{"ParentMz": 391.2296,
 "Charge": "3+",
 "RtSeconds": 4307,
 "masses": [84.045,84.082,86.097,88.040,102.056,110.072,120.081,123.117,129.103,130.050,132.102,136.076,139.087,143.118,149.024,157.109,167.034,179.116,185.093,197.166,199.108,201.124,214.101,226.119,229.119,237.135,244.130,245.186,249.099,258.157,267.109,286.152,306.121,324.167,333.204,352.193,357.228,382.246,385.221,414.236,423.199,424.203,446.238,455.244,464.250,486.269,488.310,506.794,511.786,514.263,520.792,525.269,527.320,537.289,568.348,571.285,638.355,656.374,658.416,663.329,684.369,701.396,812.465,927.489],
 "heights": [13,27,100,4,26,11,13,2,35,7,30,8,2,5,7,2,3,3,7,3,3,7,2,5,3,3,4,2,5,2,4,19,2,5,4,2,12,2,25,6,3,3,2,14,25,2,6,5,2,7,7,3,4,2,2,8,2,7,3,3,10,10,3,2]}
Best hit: REVEGLKDLL
Confidence in the match: 99%
PTMs: none
Calculated monoisotopic mass: 1170.6608 Da
Precursor mass error: +5.2 ppm
Matched intensity: 67%
Cleavages seen: 8 of 9
Neutral mass: 1170.667 Da
Residues whose order the peaks leave open: R1-E2
Labelled peaks: {"y1": 132.102, "y2": 245.186, "y4": 488.310, "y6": 658.416, "b2": 286.152, "b3": 385.221, "b4": 514.263, "b5": 571.285, "b6": 684.369, "b7": 812.465, "b8": 927.489, "b8^2+": 464.250, "b9^2+": 520.792, "b8-18^2+": 455.244, "b9-18^2+": 511.786, "a2": 258.157, "a3": 357.228, "a4": 486.269, "a6": 656.374, "internal EV-28": 201.124, "internal EV": 229.119, "internal KD": 244.130, "internal GLKD": 414.236, "immonium E-18": 84.045, "immonium K-17": 84.082, "immonium L/I": 86.097, "immonium D": 88.040, "immonium E": 102.056}

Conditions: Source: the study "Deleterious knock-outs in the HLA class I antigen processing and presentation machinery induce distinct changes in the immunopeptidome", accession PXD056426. Sampled organism(s): Homo sapiens. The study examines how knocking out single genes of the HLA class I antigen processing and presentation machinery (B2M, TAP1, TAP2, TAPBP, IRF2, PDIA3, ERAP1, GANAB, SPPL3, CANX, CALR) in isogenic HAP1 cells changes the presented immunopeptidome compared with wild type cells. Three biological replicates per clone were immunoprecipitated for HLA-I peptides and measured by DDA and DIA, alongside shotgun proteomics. Conditions of this sample: strain: HAP1; material: cultured cells; extract: HLA class I immunopeptides (W6/32 immunoprecipitation). Protease treatment was omitted before the peptides were measured. MS/MS on Q Exactive HF, fragmentation by HCD.